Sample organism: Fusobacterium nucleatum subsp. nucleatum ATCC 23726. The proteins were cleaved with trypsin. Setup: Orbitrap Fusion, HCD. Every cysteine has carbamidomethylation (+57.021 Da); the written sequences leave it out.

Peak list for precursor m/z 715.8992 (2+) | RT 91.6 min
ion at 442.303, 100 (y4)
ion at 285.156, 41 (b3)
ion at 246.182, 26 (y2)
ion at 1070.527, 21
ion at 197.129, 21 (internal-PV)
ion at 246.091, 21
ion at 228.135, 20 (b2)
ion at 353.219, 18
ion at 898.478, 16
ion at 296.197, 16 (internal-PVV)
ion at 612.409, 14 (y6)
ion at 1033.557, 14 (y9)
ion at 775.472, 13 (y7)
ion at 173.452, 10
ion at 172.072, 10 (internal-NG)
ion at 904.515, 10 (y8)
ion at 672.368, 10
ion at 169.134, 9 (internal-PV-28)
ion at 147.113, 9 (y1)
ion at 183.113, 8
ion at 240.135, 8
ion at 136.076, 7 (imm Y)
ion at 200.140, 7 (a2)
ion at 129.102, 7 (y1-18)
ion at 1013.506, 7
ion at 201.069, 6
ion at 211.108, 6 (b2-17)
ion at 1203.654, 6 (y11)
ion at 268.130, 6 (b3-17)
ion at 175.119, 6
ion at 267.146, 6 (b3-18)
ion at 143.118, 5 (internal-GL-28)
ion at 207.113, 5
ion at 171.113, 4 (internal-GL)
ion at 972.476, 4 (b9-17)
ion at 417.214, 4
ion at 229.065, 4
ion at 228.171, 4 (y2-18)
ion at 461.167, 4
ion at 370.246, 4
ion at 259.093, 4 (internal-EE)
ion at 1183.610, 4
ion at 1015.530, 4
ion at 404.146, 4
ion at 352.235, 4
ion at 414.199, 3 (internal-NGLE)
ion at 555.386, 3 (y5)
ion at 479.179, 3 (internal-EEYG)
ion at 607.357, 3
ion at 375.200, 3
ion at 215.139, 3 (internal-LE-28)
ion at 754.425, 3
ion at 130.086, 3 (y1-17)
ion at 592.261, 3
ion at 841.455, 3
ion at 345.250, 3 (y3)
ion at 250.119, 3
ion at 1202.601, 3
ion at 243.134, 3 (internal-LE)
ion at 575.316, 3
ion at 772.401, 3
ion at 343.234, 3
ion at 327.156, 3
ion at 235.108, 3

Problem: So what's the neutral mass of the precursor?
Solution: Take the m/z, subtract 1.00728, multiply what remains by 2, and you get 1429.784 Da.

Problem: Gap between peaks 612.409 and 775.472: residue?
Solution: The spacing comes out at 163.063. That corresponds to tyrosine (Y), residue mass 163.063.

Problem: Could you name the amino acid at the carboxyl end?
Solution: K, lysine.

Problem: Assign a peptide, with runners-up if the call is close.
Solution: INGLEEYGIPVVK
P(correct): 99%

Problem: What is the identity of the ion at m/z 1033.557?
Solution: Peak m/z 1033.557 -> y9: the last 9 residues (EEYGIPVVK), charge 1+.

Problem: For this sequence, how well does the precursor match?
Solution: m/z calculated: 715.8981. Resulting error: +1.5 ppm.

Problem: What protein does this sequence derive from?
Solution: Riboflavin biosynthesis protein RibBA (ribA, D5RAX5), residues 357 to 369.

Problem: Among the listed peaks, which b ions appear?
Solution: b2 and b3.